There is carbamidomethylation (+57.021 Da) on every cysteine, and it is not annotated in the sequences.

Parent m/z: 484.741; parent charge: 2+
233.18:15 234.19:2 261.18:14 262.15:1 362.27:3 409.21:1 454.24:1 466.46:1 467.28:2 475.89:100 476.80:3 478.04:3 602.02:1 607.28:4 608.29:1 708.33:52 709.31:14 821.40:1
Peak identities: 607.28 -> y5 | 708.33 -> y6 | 261.18 -> b2 | 362.27 -> b3 | 233.18 -> a2 | 475.89 -> prec-18^2 | 608.29 -> y5 isotope | 709.31 -> y6 isotope
Rank 1: FLTMEAEK (confidence 99%)
Molecular formula: C43H69N9O14S
Matched intensity: 92%
Order not fixed by the main ion series: F1-L2, M4-K8

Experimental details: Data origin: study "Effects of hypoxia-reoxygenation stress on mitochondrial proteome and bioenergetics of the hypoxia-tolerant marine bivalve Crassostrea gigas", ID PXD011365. Sample species: Magallana gigas. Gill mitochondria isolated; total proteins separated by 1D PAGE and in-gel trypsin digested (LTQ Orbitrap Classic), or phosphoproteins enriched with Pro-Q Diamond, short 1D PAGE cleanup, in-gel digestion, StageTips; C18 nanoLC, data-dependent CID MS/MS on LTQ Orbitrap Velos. Sample conditions: material: gill mitochondria; extract: phosphoprotein-enriched mitochondrial proteins. Peptides were produced with trypsin as the protease. Fragments were measured at unit resolution, so match them within 0.5 m/z.